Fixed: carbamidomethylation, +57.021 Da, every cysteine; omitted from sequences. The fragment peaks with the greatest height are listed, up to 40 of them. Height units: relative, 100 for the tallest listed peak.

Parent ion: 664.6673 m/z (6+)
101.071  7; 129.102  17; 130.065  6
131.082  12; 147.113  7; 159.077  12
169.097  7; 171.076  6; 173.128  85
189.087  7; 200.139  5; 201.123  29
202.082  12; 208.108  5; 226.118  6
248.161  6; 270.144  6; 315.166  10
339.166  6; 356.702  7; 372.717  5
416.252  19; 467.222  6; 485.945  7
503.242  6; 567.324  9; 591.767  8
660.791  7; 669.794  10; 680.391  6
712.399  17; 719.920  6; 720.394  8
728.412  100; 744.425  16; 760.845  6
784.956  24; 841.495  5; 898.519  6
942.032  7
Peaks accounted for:
y1 147.113
y2 248.161
y4 416.252
y8 712.399
y8++ 356.702
y14++ 728.412
y14+++ 485.945
y15++ 784.956
y16++ 841.495
y17++ 898.519
y18++ 942.032
b2 201.123
y1-H2O 129.102
b3-H2O 270.144
a2 173.128
internal SA-CO 131.082
internal SA 159.077
internal PA 169.097
internal ST-H2O 171.076
internal ST 189.087
internal SN 202.082
internal PAG 226.118
internal SNI 315.166
internal PPRHQK 744.425
imm(Q) 101.071
Suggested sequence: TVSS[+79.9663]PPTS[+79.9663]PRPGSAATVSASTSNIIPPRHQKPAGAPATK with an M+1 precursor [0.10]; or TVS[+79.9663]SPPTS[+79.9663]PRPGSAATVSASTSNIIPPRHQKPAGAPATK with an M+1 precursor [0.05]; or TVS[+79.9663]S[+79.9663]PPTSPRPGSAATVSASTSNIIPPRHQKPAGAPATK with an M+1 precursor [0.05]; or TVSSPPTS[+79.9663]PRPGSAATVS[+79.9663]ASTSNIIPPRHQKPAGAPATK with an M+1 precursor [0.05]; or other [0.75]
Measured neutral mass: 3981.960 Da (M+1 peak)

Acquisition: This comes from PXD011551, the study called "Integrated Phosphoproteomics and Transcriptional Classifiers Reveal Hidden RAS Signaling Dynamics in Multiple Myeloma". The sample analysed here came from Homo sapiens. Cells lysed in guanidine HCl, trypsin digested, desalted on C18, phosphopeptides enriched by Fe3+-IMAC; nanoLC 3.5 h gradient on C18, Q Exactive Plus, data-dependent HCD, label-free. Recorded for this sample: health: multiple myeloma; strain: AMO-1; extract: phosphopeptide enrichment (Fe3+-IMAC). Protein cleavage by trypsin. Instrument: Q Exactive Plus, HCD.